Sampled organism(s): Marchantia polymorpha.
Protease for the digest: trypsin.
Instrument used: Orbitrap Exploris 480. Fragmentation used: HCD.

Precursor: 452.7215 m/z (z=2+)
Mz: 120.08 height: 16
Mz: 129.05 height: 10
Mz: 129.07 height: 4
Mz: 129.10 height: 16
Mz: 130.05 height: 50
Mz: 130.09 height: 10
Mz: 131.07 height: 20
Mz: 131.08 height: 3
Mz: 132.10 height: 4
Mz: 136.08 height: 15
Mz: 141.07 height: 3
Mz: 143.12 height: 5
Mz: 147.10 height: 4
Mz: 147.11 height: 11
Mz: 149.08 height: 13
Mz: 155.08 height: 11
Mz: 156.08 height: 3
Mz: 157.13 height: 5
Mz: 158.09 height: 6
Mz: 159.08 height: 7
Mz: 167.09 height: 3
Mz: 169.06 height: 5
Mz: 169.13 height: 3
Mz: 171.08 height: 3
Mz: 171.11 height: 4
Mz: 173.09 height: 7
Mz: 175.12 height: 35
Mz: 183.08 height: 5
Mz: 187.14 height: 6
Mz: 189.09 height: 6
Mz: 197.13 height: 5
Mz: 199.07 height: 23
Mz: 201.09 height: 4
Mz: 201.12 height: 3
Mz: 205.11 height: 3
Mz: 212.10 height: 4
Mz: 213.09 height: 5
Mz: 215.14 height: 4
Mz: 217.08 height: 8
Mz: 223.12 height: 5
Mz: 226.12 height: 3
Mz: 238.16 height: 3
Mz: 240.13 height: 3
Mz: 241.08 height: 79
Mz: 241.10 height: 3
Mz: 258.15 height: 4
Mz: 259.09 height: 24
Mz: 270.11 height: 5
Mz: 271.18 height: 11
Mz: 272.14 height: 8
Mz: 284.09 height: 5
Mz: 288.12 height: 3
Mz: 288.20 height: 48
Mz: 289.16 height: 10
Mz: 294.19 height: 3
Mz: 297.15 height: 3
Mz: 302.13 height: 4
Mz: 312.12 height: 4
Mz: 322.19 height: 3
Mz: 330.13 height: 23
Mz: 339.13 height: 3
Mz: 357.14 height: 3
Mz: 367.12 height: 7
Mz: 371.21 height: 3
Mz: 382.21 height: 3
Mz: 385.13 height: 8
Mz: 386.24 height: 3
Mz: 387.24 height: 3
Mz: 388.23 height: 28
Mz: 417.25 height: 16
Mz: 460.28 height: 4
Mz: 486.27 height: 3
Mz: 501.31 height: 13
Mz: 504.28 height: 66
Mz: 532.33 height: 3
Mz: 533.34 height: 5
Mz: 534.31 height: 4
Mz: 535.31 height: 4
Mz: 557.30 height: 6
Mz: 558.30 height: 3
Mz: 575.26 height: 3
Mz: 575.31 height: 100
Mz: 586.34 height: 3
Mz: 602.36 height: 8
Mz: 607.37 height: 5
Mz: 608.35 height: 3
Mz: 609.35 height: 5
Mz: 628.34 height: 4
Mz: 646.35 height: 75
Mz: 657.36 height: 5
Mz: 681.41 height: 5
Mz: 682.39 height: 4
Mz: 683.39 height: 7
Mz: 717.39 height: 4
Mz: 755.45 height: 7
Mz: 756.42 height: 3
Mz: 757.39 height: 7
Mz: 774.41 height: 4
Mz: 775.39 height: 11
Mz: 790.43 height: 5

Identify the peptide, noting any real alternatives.
1) (ac)-SEAASELR | 99%

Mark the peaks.
130.05: b1; 131.08: internal-AS-28; 141.07: internal-AS-18; 158.09: y1-17; 159.08: internal-AS; 173.09: internal-EA-28; 175.12: y1; 183.08: internal-EA-18; 189.09: internal-SE-28; 199.07: internal-SE-18; 201.09: internal-EA; 217.08: internal-SE; 241.08: b2-18; 259.09: b2; 270.11: internal-ASE-18; 271.18: y2-17; 288.12: internal-ASE; 288.20: y2; 302.13: a3; 312.12: b3-18; 330.13: b3; 417.25: y3; 486.27: y4-18; 504.28: y4; 557.30: y5-18; 575.31: y5; 628.34: y6-18; 646.35: y6; 757.39: y7-18; 775.39: y7

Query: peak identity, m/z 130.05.
The peak at m/z 130.05 is the ion b1, which here means the first residue (S), charge 1+.

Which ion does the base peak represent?
The signal at m/z 575.31 is annotated y5: the last 5 residues (ASELR), charge 1+.

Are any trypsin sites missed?
No.

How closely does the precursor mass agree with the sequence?
Compared with the calculated m/z (452.7222), the error amounts to -1.5 ppm.